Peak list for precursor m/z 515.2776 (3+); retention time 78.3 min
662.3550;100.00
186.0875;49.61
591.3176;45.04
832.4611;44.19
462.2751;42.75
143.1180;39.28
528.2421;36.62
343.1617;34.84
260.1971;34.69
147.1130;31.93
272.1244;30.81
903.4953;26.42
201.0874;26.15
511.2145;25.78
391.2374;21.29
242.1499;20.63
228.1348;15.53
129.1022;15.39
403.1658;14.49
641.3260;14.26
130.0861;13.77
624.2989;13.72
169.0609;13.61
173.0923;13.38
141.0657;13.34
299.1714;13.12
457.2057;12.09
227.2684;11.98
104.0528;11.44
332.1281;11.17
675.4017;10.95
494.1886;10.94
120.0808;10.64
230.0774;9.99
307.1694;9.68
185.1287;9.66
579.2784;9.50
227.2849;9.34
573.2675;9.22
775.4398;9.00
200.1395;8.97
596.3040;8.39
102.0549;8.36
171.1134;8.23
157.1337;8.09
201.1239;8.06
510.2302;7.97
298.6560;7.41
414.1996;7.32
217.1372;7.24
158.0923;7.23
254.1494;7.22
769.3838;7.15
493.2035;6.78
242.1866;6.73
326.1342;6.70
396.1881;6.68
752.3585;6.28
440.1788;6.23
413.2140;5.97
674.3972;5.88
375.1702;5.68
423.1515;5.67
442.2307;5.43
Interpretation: ANLNDIAGLAEAMLK [99%]
Molecular formula: C66H114N18O22S | Bond coverage: 13 of 14 | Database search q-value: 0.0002 | Peptide ends: one end was not made by the enzyme
Ions assigned: imm E at 102.05; imm M at 104.05; y1-H2O at 129.10; y1-NH3 at 130.09; internal GL-CO at 143.12; y1 at 147.11; internal IA-CO at 157.13; a2 at 158.09; b2-NH3 at 169.06; internal GL at 171.11; internal AE-CO at 173.09; internal IA at 185.13; b2 at 186.09; internal NL-CO at 200.14; internal AE at 201.09; internal NL at 228.13; internal ND at 230.08; internal IAG at 242.15; y2-H2O at 242.19; y2 at 260.20; internal AEA at 272.12; b3 at 299.17; internal EAM at 332.13; internal LND at 343.16; y3 at 391.24; b4-NH3 at 396.19; internal AEAM at 403.17; b4 at 413.21; internal NDIA at 414.20; internal NLND at 457.21; y4 at 462.28; b5-H2O at 510.23; b5-NH3 at 511.21; b5 at 528.24; y5 at 591.32; b6-NH3 at 624.30; b6 at 641.33; y6 at 662.36; b8-NH3 at 752.36; b8 at 769.38; y7 at 775.44; y8 at 832.46; y9 at 903.50

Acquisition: Proteolysis was carried out with trypsin. How were the ions fragmented? By HCD.